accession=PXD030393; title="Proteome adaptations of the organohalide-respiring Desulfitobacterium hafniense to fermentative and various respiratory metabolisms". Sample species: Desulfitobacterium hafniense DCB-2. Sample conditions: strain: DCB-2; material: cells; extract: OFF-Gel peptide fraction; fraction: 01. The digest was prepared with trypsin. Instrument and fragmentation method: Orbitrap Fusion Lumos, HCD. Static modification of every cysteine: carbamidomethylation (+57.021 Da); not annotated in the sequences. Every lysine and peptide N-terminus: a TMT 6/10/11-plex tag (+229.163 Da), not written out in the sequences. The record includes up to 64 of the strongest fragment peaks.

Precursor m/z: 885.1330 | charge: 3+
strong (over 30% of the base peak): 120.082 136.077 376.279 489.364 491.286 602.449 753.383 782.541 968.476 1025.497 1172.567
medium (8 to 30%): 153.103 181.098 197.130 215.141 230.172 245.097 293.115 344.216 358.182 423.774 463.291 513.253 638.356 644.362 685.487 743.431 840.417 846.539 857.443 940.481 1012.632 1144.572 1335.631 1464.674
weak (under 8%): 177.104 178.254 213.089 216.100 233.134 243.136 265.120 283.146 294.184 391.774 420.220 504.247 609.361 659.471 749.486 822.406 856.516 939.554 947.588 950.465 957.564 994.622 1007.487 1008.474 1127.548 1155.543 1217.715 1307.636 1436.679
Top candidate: NFFDSQGFYEIETPM(+15.99)LIK
Certainty: 99%
Elemental formula: C118[13C]8H187N23[15N]2O35S
Theoretical neutral mass: 2652.3551 Da
Order not fixed by the main ion series: I11-E12
What each peak is:
mz,ion
120.082,imm. F
136.077,imm. Y
215.141,internal EI-CO
216.100,internal SQ
230.172,intact tag
243.136,internal EI
245.097,internal PM(+15.99)
265.120,internal YE-CO
293.115,internal YE
344.216,b1
358.182,internal PM(+15.99)L
376.279,y1
391.774,y5-CH4SO²⁺
423.774,y5²⁺
463.291,a2
489.364,y2
491.286,b2
602.449,y3
638.356,b3
685.487,y4-CH4SO
749.486,y4
753.383,b4
782.541,y5-CH4SO
822.406,b5-H2O
840.417,b5
846.539,y5
940.481,a6
947.588,y6
950.465,b6-H2O
968.476,b6
1007.487,b7-H2O
1008.474,b7-NH3
1012.632,y7-CH4SO
1025.497,b7
1144.572,a8
1155.543,b8-NH3
1172.567,b8
1307.636,a9
1335.631,b9
1436.679,a10
1464.674,b10